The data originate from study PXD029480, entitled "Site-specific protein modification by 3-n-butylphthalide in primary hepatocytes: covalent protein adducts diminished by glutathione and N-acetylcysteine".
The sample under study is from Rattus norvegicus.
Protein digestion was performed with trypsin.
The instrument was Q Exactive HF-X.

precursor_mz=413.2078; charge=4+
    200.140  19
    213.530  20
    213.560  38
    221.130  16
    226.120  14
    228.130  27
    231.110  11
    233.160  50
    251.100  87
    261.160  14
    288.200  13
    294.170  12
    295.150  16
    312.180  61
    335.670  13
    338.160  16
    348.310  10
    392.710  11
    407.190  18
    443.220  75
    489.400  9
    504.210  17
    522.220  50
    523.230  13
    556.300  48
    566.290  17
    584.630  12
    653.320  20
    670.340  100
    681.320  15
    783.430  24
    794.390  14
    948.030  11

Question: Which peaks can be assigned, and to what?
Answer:
- y2, 312.180
- y3, 443.220
- y4, 556.300
- y5, 670.340
- y5++, 335.670
- y6, 783.430
- b3, 407.190
- b4, 522.220
- y2-NH3, 295.150
- y5-NH3, 653.320
- b4-H2O, 504.210
- a2, 251.100
- int FL, 261.160

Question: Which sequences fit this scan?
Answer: DYKDPTFLNLMHR
How sure: 99%
Not ruled out: none close